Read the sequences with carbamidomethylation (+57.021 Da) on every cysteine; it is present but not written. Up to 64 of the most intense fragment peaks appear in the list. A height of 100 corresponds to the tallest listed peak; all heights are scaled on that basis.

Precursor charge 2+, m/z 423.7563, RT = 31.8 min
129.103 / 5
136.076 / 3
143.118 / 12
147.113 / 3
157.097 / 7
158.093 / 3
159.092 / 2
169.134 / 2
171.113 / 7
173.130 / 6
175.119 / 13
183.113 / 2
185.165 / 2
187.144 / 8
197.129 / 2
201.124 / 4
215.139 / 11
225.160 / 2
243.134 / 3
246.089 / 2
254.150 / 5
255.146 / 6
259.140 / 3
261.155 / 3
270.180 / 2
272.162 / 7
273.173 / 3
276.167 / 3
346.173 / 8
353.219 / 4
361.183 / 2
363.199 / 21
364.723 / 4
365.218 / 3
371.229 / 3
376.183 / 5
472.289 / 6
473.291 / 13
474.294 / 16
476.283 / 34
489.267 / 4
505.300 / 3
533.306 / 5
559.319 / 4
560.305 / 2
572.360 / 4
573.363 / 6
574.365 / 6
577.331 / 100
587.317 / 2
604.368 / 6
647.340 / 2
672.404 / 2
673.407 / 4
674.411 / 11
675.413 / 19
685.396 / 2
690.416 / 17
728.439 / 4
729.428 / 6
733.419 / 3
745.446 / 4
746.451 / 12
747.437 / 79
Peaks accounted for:
y1 +R	175.119
y2 +T	276.167
y3 +S	363.199
y4 +I	476.283
y5 +T	577.331
y6 +I	690.416
y7 +G	747.437
b2 +VG	157.097
b3 +I	270.180
b4 +T	371.229
y1-NH3	158.093
y2-NH3	259.140
y3-NH3	346.173
y5-H2O	559.319
y5-NH3	560.305
y7-H2O	729.428
y7-H2O^2	365.218
b4-H2O	353.219
a2	129.103
internal GI-CO	143.118
internal GI	171.113
internal IS-CO	173.130
internal IS-H2O	183.113
internal IT-CO	187.144
internal IT-H2O	197.129
internal IS	201.124
internal IT	215.139
internal GIT-H2O	254.150
internal GIT	272.162
First choice: VGITISTR
P(correct): 0.99
Alternatives: none close
Mods: none
Elemental formula: C36H67N11O12
Monoisotopic mass: 845.4971 Da
Explained intensity: 69%
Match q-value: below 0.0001

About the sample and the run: Organism: Moorella thermoacetica ATCC 39073. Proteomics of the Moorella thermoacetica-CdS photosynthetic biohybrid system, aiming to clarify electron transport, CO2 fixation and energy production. Proteins were subjected to digestion with trypsin. Recorded with HCD fragmentation (instrument: Orbitrap Fusion Lumos).